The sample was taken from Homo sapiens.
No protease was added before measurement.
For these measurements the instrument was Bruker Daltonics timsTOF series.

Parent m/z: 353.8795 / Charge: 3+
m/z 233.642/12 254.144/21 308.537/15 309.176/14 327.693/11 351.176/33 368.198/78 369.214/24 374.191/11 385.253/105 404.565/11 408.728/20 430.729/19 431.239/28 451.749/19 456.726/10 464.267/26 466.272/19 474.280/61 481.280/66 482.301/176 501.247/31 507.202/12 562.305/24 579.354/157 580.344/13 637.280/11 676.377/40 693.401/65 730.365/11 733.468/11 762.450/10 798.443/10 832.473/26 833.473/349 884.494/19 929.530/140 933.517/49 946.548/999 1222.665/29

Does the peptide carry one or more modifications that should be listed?
No modifications to list.

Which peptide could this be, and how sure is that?
IPRNPPPRL, probability 99%

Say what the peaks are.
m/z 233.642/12 [?] 254.144/21 [?] 308.537/15 [?] 309.176/14 [?] 327.693/11 [?] 351.176/33 [?] 368.198/78 [int. PRN] 369.214/24 [?] 374.191/11 [?] 385.253/105 [y(3)] 404.565/11 [?] 408.728/20 [?] 430.729/19 [?] 431.239/28 [?] 451.749/19 [?] 456.726/10 [?] 464.267/26 [b(4)-NH3] 466.272/19 [?] 474.280/61 [?] 481.280/66 [b(4)] 482.301/176 [y(4)] 501.247/31 [?] 507.202/12 [?] 562.305/24 [int. PRNPP] 579.354/157 [y(5)] 580.344/13 [?] 637.280/11 [?] 676.377/40 [y(6)-NH3] 693.401/65 [y(6)] 730.365/11 [?] 733.468/11 [?] 762.450/10 [?] 798.443/10 [?] 832.473/26 [y(7)-NH3] 833.473/349 [?] 884.494/19 [?] 929.530/140 [y(8)-NH3] 933.517/49 [?] 946.548/999 [y(8)] 1222.665/29 [?]

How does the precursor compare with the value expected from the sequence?
That is an error of -17.2 ppm, since the calculated m/z is 353.8856.

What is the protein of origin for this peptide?
Misshapen-like kinase 1 (MINK1, Q8N4C8), residues 245 to 253; it is shared, with other genes numbering 1.